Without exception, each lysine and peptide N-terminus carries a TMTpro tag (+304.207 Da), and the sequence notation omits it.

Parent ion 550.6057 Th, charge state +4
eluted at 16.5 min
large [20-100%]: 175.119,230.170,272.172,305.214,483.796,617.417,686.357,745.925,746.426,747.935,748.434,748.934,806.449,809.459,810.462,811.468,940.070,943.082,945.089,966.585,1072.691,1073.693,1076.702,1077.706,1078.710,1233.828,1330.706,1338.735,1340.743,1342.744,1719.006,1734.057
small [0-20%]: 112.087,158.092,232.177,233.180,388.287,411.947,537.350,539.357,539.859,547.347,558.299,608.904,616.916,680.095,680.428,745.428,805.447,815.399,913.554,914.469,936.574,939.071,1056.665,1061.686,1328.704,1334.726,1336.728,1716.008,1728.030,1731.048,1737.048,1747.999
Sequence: GKGDPKKPR
Conf.: strong, 90%
Mods: only the fixed ones
Calculated monoisotopic mass: 2198.4005 Da
Mass error: -3.1 ppm
Share of listed intensity explained: 23%
Cleavages seen: 3 of 8
Peak labels: 112.087 (Imm-R-NH3), 158.092 (y1-NH3), 175.119 (y1), 272.172 (y2), 305.214 (intact tag), 411.947 (y5+++), 483.796 (b4++), 608.904 (y5-NH3++), 617.417 (y5++), 966.585 (b4), 1233.828 (y5)

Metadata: Sample species: Homo sapiens. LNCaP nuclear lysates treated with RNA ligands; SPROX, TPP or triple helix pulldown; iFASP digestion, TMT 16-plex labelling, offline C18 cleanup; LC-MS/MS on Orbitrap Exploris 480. The sample: strain: LNCaP; material: nuclear lysate. Digestion: trypsin. Acquisition: HCD on Orbitrap Exploris 480.